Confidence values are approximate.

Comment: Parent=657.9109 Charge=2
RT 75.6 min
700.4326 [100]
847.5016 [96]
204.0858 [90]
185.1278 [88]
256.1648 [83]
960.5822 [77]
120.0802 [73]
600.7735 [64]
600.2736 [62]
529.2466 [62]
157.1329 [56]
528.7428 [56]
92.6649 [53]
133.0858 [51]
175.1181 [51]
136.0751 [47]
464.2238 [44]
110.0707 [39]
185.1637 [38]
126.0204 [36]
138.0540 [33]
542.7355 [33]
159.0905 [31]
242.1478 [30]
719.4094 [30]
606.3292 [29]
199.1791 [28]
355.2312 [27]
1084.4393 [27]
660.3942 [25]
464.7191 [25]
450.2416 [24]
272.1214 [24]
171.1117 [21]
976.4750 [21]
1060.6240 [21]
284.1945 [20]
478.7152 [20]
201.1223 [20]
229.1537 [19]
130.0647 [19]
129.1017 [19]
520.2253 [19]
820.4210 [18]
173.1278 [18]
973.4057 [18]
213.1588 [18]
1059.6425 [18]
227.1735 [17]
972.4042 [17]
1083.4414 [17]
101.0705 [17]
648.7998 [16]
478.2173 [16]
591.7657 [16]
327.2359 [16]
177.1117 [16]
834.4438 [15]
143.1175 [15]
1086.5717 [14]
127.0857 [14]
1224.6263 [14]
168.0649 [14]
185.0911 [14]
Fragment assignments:
- 120.0802: F immonium
- 157.1329: a2+
- 175.1181: y1+
- 185.1278: b2+
- 242.1478: internal-AAV
- 256.1648: b3+
- 284.1945: internal-AVL
- 327.2359: a4+
- 355.2312: b4+
- 700.4326: y6+
- 847.5016: y7+
- 960.5822: y8+
- 1059.6425: y9+
Candidate: LAAVLFPTTLIR - 99%
Mods: none
Theoretical neutral mass: 1313.8071 Da
Precursor error: +0.1 ppm
Explained intensity: 34%
Protein's organism: Homo sapiens
Termini: one end was not made by the enzyme

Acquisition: The sample was obtained from Homo sapiens. Salivary proteins methanol/chloroform precipitated, FASP trypsin digestion, C18 desalting; nanoLC C18 (60 min 6-40% acetonitrile gradient) on Q Exactive Orbitrap, top-10 data-dependent acquisition, positive mode. Recorded for this sample: material: saliva. Proteolysis was carried out with trypsin. The instrument was Q Exactive, and the fragmentation method was HCD.